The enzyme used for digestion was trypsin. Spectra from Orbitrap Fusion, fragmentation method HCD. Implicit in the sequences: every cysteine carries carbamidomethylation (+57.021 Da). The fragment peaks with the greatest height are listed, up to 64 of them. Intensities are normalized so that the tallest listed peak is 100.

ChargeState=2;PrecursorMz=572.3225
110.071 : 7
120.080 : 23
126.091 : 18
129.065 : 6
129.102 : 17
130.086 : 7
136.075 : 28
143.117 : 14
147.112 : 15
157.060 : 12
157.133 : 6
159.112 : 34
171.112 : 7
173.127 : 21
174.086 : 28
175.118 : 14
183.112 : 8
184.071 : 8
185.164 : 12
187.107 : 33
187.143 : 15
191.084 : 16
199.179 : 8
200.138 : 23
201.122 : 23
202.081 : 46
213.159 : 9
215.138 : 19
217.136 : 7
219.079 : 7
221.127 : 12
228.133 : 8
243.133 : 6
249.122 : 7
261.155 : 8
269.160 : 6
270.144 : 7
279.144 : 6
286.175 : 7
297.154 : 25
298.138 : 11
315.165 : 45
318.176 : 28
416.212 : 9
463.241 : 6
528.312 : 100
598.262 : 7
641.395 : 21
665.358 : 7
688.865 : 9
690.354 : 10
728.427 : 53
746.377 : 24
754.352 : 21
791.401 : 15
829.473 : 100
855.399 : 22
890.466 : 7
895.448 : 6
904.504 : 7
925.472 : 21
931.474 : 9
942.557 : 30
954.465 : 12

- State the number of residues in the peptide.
  A total of 12 residues.

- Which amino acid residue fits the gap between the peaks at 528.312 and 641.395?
  A residue mass of 113.084, that of leucine or isoleucine (L/I), matches the observed gap of 113.083.

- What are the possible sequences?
  - NSLTSLPIGGGK, confident, 99%

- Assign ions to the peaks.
  y1 at 147.112 | y3 at 261.155 | y4 at 318.176 | y6 at 528.312 | y7 at 641.395 | y8 at 728.427 | y9 at 829.473 | y10 at 942.557 | b2 at 202.081 | b3 at 315.165 | b4 at 416.212 | y1-H2O at 129.102 | y1-NH3 at 130.086 | y2-NH3 at 187.107 | b2-H2O at 184.071 | b3-H2O at 297.154 | b3-NH3 at 298.138 | a2 at 174.086 | IG-CO internal at 143.117 | IG internal at 171.112 | SL-CO internal at 173.127 | SL-H2O internal at 183.112 | LT-CO internal at 187.143 | SL internal at 201.122 | LT internal at 215.138 | IGG internal at 228.133
Likely interfering peptide: SVVTGVEM[Oxidation]FR, charge 2, m/z 570.79; its peaks: y1 at 175.118 | b3 at 286.175 | y4 at 598.262 | y6 at 754.352 | y7 at 855.399 | y8 at 954.465